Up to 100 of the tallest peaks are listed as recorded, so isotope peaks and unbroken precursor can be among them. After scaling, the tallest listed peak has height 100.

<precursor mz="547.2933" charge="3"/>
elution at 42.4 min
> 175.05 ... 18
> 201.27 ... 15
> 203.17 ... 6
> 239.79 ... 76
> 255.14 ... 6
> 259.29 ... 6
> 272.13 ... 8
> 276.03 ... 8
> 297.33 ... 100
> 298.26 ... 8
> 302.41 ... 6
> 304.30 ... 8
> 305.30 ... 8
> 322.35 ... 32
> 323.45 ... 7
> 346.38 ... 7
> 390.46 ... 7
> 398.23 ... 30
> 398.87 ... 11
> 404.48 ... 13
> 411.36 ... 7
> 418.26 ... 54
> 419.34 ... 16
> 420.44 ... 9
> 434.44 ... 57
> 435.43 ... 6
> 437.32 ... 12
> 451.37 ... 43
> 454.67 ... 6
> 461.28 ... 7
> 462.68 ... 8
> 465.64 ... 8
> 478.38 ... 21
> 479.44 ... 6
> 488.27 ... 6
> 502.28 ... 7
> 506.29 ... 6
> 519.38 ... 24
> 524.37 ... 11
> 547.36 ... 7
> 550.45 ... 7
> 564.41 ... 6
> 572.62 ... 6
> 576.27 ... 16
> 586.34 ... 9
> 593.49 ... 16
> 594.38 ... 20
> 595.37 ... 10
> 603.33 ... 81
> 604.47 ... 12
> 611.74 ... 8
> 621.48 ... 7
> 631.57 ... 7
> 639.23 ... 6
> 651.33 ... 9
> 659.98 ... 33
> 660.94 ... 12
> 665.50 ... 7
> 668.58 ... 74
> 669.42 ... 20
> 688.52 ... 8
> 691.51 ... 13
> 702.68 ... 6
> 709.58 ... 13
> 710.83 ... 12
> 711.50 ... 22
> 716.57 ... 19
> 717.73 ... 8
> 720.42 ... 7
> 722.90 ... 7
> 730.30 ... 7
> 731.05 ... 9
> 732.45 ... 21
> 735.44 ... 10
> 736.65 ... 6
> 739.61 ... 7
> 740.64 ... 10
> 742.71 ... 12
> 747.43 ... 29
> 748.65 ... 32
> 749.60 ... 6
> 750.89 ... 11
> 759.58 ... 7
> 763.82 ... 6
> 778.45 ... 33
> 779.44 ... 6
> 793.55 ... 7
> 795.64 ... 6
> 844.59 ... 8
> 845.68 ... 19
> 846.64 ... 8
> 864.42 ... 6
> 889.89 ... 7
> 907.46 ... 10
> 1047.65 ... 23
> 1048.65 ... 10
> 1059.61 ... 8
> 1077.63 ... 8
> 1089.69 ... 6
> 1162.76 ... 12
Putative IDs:
- (itraq8)-LQGLESDDRFR 99%
Modified residues: an iTRAQ 8-plex tag on the N-terminus
Formula: C63[13C]7H114N21[15N]O23
Theoretical neutral mass: 1638.8632 Da
Cleavages seen: 8 of 10
Protein: Peroxiredoxin-4 (Prdx4, Q9Z0V5)
Observed mass: 1638.858 Da
Fragment ions:
ion	m/z
y1	175.05
y3(2+)	239.79
y4(2+)	297.33
y2-H2O	304.30
y2	322.35
a1	390.46
y6(2+)	398.23
b1	418.26
b1 13C	419.34
y3	478.38
y3 13C	479.44
y8(2+)	519.38
b7(2+)	524.37
b3-NH3	586.34
y4	593.49
b3	603.33
b3 13C	604.47
y10(2+)	611.74
b9(2+)	659.98
b4	716.57
b4 13C	717.73
y6	795.64
b5	845.68
b5 13C	846.64
b7	1047.65
b7 13C	1048.65
b8	1162.76

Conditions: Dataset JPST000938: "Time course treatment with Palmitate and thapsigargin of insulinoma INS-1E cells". The material is from Rattus rattus. Recorded for this sample: material: INS-1E insulinoma cells; strain: INS-1E. Protein cleavage by trypsin. Spectra were recorded on LTQ Orbitrap Velos using CID fragmentation. Fragment tolerance: 0.5 m/z.